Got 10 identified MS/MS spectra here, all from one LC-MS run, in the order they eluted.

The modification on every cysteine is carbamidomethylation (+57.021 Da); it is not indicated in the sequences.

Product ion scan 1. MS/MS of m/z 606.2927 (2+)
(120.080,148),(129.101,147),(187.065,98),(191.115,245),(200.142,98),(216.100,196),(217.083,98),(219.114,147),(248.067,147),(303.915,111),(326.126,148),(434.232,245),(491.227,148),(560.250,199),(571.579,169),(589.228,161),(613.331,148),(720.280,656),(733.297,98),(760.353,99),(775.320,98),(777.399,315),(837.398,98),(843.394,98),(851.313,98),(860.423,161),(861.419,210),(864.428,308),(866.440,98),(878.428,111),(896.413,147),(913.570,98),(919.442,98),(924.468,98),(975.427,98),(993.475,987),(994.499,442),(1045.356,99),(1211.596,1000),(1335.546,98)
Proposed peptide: AFESTLEGTEK
How sure: 0.90
Molecular formula: C52H82N12O21
Theoretical neutral mass: 1210.5717 Da
Precursor error: -0.7 ppm
Observed mass: 1210.571 Da
Assignments:
y4+ 434.23
y7+ +TLE 777.40
y8+ +S 864.43
y9+ +E 993.48
b2+ +AF 219.11
y1-H2O+ 129.10
b7-H2O+ 760.35
a2+ 191.12
F immonium 120.08

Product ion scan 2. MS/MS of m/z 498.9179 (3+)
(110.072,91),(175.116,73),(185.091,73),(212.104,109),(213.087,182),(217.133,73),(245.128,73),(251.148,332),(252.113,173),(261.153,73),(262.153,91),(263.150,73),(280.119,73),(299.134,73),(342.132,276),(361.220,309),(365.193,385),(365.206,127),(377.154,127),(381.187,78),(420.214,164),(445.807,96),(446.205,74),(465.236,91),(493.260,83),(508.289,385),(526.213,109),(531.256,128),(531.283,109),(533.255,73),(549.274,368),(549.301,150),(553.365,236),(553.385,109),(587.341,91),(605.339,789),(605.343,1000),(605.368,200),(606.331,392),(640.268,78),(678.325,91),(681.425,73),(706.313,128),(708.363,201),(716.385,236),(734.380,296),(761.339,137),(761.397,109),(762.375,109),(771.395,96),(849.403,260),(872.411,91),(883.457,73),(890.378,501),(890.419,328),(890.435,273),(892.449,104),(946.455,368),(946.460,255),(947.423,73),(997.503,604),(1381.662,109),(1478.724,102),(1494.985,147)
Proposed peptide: IHNPSPDEPFVSR
How sure: 0.99
Molecular formula: C66H99N19O21
Theoretical neutral mass: 1493.7263 Da
Precursor error: +3.7 ppm
Observed mass: 1493.732 Da
Assignments:
y1+ +R 175.12
y2+ +S 262.15
y3+ +V 361.22
y4+ +F 508.29
y5+ +P 605.34
y6+ +E 734.38
y7+ +D 849.40
y8+ +P 946.46
y12+ 1381.66
b2+ +IH 251.15
b3+ +N 365.19
b5+ +PS 549.27
b7++ +PD 381.19
y2-NH3+ 245.13
y5-H2O+ 587.34
y6-H2O+ 716.39
internal-NPS 299.13
internal-PSPDE 526.21
H immonium 110.07

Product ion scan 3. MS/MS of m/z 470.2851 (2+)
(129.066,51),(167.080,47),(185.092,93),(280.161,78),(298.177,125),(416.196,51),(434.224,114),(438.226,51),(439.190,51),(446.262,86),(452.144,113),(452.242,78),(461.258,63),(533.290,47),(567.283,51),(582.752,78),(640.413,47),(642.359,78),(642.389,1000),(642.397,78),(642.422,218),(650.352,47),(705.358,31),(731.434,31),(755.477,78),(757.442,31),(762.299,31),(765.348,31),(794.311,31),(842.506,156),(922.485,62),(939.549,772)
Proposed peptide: PSIPVGLTR
How sure: 0.90
Molecular formula: C42H74N12O12
Theoretical neutral mass: 938.5549 Da
Precursor error: +0.8 ppm
Observed mass: 938.556 Da
Assignments:
y6+ 642.40
y7+ +I 755.48
y8+ +S 842.51
b2+ +PS 185.09
b3+ +I 298.18
b2-H2O+ 167.08
b3-H2O+ 280.16

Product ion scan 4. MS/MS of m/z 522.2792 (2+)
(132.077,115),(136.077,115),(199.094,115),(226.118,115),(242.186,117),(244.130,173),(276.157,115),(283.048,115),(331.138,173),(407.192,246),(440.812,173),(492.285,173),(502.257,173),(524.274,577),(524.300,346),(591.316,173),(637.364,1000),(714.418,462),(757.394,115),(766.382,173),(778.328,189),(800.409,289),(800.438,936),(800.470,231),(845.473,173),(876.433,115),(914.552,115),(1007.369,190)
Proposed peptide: GSVYLYVSR
How sure: 0.90
Molecular formula: C48H74N12O14
Theoretical neutral mass: 1042.5447 Da
Precursor error: -0.9 ppm
Observed mass: 1042.544 Da
Assignments:
y4+ 524.27
y5+ +L 637.36
y6+ +Y 800.44
b3+ +GSV 244.13
b4+ +Y 407.19
b3-H2O+ 226.12
b5-H2O+ 502.26
Y immonium 136.08

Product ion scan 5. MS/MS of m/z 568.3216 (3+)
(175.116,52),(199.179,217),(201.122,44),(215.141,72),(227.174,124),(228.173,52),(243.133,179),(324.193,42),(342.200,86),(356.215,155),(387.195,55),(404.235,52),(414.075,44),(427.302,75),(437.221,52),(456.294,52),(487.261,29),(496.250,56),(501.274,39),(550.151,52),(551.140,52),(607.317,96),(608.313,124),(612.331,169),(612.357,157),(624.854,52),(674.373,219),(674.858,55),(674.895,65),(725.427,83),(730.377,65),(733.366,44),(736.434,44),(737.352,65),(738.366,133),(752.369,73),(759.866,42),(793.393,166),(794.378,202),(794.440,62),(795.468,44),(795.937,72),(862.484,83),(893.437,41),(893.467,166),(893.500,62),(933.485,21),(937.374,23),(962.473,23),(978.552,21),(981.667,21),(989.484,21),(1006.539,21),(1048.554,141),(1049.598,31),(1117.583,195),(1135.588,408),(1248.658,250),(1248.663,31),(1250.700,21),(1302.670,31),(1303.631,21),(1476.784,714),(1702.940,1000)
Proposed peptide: LLEVISGEHLPKPDR
How sure: 0.99
Molecular formula: C76H127N21O23
Theoretical neutral mass: 1701.9414 Da
Precursor error: +0.9 ppm
Observed mass: 1701.943 Da
Assignments:
y1+ +R 175.12
y3+ +PD 387.20
y5+ +PK 612.36
y6+ +L 725.43
y7+ +H 862.48
y9+ +GE 1048.55
y10+ +S 1135.59
y11+ +I 1248.66
y12++ +V 674.37
y13+ +E 1476.78
b2+ +LL 227.17
b3+ +E 356.22
y8-H2O++ 487.26
y10-H2O+ 1117.58
y13-NH3++ 730.38
a2+ 199.18
p+ 1702.94
internal-LEV-H2O 324.19
internal-LEV 342.20

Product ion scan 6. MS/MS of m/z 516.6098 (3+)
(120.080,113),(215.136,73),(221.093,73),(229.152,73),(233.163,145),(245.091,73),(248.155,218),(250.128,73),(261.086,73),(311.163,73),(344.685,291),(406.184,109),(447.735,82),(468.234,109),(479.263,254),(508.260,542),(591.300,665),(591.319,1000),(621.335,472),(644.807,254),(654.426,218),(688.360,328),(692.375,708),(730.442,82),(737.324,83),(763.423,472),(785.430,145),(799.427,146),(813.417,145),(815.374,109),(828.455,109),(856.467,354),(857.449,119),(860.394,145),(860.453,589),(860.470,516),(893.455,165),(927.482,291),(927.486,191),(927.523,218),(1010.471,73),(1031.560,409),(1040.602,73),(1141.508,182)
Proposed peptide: KIEYGPPAALMETK
How sure: 0.90
Molecular formula: C70H114N16O21S
Theoretical neutral mass: 1546.8065 Da
Precursor error: +0.7 ppm
Observed mass: 1546.808 Da
Assignments:
y5+ 621.34
y5++ 311.16
y6+ +A 692.38
y7+ +A 763.42
y8+ +P 860.45
y9++ +P 479.26
b5+ 591.32
b6+ +P 688.36
b6++ 344.69
b7+ +P 785.43
b8+ +A 856.47
b9+ +A 927.49
b10+ +L 1040.60
y12-H2O++ 644.81
internal-YG 221.09

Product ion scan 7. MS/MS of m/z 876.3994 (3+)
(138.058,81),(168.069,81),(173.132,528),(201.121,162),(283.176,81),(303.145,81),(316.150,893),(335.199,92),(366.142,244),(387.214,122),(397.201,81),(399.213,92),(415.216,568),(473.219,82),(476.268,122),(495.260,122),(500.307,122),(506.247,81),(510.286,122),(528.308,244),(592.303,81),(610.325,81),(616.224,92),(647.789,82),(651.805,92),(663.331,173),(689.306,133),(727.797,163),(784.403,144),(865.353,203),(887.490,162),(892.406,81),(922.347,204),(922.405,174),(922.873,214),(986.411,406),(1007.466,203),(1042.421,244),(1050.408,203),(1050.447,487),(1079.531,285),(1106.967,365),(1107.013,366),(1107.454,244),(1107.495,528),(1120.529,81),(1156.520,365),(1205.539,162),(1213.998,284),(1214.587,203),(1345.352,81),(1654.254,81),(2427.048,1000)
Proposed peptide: SIDVIQQNFQCCGANGPEDYRR
How sure: 0.90
Molecular formula: C108H167N35O38S2
Theoretical neutral mass: 2626.1653 Da
Precursor error: +4.2 ppm
Observed mass: 2626.176 Da
Assignments:
y11++ 647.79
y12++ +C 727.80
y14++ +FQ 865.35
y16++ +QN 986.41
y17++ +Q 1050.45
y18++ +I 1106.97
y19++ +V 1156.52
y20+ +D 2427.05
b2+ +SI 201.12
b3+ +D 316.15
b4+ +V 415.22
b5+ +I 528.31
y20-NH3++ 1205.54
b4-H2O+ 397.20
b5-H2O+ 510.29
a5+ 500.31

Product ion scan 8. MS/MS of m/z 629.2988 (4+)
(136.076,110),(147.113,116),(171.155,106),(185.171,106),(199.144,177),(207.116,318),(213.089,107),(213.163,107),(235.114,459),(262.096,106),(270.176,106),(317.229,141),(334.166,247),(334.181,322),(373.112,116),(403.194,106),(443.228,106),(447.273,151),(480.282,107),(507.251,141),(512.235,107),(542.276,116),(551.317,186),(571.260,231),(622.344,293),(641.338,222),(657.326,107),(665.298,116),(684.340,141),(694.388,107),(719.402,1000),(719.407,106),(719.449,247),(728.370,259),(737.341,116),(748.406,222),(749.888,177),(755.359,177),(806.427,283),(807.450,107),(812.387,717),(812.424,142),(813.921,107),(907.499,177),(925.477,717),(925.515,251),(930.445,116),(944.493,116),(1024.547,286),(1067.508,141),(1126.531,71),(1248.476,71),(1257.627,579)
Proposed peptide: VVALEESLTDCETCTSPAAYVAK
How sure: 0.99
Molecular formula: C106H172N26O40S2
Theoretical neutral mass: 2513.1666 Da
Precursor error: -0.2 ppm
Observed mass: 2513.166 Da
Assignments:
y1+ +K 147.11
y4+ +YVA 480.28
y5+ +A 551.32
y6+ +A 622.34
y7+ +P 719.41
y8+ +S 806.43
y9+ +T 907.50
y10+ +C 1067.51
b2+ +VV 199.14
b3+ +A 270.18
b6+ +LEE 641.34
b7+ +S 728.37
internal-PAAY 403.19
Y immonium 136.08

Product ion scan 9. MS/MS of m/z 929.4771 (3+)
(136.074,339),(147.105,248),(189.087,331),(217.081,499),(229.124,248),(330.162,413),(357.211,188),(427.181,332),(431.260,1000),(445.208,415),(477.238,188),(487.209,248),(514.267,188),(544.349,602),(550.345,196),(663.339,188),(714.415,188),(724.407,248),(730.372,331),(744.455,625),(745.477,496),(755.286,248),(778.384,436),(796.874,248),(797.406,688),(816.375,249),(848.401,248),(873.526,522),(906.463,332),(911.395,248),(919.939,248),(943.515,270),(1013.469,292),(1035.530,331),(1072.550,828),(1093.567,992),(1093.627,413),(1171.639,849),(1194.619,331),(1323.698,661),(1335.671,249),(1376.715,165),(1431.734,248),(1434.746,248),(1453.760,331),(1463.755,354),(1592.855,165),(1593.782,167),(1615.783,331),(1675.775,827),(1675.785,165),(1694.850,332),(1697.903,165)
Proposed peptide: SEIDLGTVKEVYEETYGESLINAVK
How sure: 0.90
Molecular formula: C123H196N28O45
Theoretical neutral mass: 2785.3909 Da
Precursor error: +6.6 ppm
Observed mass: 2785.409 Da
Assignments:
y4+ 431.26
y5+ +I 544.35
y7+ +SL 744.46
y11+ 1194.62
y12+ +E 1323.70
y14+ +YE 1615.78
b2+ +SE 217.08
b3+ +I 330.16
b9+ 943.52
b10+ +E 1072.55
b11+ +V 1171.64
b13+ +YE 1463.76
b14++ +E 796.87
b4-H2O+ 427.18
b8-H2O+ 797.41
b15-H2O+ 1675.79
b16-H2O++ 919.94
b18-NH3++ 1013.47
a2+ 189.09
internal-VKE 357.21
Y immonium 136.07

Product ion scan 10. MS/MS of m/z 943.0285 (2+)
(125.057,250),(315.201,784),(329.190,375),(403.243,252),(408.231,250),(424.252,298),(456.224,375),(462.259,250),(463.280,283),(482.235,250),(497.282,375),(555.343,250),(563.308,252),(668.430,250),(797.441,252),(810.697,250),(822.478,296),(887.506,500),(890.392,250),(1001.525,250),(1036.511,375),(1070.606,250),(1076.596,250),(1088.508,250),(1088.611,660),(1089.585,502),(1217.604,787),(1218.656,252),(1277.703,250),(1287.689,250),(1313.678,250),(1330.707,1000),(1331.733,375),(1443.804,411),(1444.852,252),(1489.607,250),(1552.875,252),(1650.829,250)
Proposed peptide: SAVAILLESNPLNTFPAK
How sure: 0.90
Molecular formula: C86H141N21O26
Theoretical neutral mass: 1884.0357 Da
Precursor error: +3.6 ppm
Observed mass: 1884.042 Da
Assignments:
y3+ +PAK 315.20
y5+ +TF 563.31
y8+ +PLN 887.51
y9+ +N 1001.53
y11+ +ES 1217.60
y12+ +L 1330.71
y13+ +L 1443.80
b6+ 555.34
b7+ +L 668.43
y12-NH3+ 1313.68
b5-H2O+ 424.25

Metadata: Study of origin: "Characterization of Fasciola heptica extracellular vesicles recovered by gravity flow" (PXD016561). The sample originates from Fasciola hepatica. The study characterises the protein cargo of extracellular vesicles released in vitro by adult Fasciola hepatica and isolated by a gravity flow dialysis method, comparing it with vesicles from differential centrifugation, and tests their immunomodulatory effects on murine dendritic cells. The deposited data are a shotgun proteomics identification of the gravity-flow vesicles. Sample details: material: extracellular vesicles from excretory-secretory products; time: adult stage, 5 h culture; extract: gravity flow dialysis isolation. Proteolytic enzyme: trypsin.